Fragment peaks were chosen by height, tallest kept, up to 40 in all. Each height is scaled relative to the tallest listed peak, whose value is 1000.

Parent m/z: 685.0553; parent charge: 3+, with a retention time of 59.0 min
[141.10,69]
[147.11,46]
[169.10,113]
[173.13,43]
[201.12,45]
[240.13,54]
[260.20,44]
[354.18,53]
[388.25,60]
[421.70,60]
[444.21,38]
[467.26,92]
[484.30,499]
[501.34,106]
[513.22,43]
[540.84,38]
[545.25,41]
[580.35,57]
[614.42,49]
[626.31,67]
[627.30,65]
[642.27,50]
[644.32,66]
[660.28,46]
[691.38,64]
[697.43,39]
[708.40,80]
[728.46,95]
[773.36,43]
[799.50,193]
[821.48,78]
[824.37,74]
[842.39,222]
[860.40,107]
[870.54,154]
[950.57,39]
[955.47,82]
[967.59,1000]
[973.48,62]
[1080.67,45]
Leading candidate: ISQDTVESLLPAANLLQIK, probability 0.99
Modifications: none
Chemical formula: C91H157N23O30
Mass error: -1.3 ppm
Backbone bonds with an ion: 16 of 18
Protein: Kelch-like protein 28 (KLHL28, Q9NXS3)
Organism: Homo sapiens
Residues the ladder does not order: I1-S2, Q3-D4
Peaks accounted for: 141.10 [PA-CO internal], 147.11 [y1], 169.10 [PA internal], 173.13 [a2], 201.12 [b2], 240.13 [PAA internal], 260.20 [y2], 354.18 [PAAN internal], 388.25 [y3], 444.21 [b4], 467.26 [PAANL internal], 484.30 [y9^2], 501.34 [y4], 540.84 [y10^2], 545.25 [b5], 580.35 [PAANLL internal], 614.42 [y5], 626.31 [b6-H2O], 627.30 [b6-NH3], 644.32 [b6], 728.46 [y6], 773.36 [b7], 799.50 [y7], 842.39 [b8-H2O], 860.40 [b8], 870.54 [y8], 950.57 [y9-NH3], 955.47 [b9-H2O], 967.59 [y9], 973.48 [b9], 1080.67 [y10]

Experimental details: Sample species: Homo sapiens. Fragmentation mode: HCD.